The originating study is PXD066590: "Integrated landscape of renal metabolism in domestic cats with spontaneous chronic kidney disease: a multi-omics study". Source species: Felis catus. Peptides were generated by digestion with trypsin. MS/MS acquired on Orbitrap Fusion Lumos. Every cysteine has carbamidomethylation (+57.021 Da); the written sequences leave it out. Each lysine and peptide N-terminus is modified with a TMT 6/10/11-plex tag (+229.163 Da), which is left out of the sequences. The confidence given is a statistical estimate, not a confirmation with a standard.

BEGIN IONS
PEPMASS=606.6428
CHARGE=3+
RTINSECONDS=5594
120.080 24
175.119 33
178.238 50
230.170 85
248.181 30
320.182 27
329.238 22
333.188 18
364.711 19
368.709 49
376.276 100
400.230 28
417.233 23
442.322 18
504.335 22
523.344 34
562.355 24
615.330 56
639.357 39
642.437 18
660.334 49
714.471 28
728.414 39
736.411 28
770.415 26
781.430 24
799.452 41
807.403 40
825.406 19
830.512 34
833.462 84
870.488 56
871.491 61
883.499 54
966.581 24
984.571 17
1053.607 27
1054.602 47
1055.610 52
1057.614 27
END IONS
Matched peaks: 376.276 y1 | 523.344 y2 | 781.430 y4 | 660.334 b4 | 807.403 b5 | 120.080 F immonium | 230.170 tag ion
Candidates:
  QNMGFTEEEFK (0.99)
Modified residues: only the fixed ones
Mass error: -0.3 ppm
Cleavages seen: 5 of 10
Protein: Adenosine deaminase (ADA, A0ABI7YI20)
Protein positions: 313-323
Residues whose order the peaks leave open: Q1-G4, T6-E7
Probably co-isolated: AQDALAALPPPAAPAGR [z=3] - 175.119 y1 | 400.230 y4 | 615.330 b4 | 639.357 y7 | 728.414 b5 | 736.411 y8 | 799.452 b6 | 833.462 y9 | 870.488 b7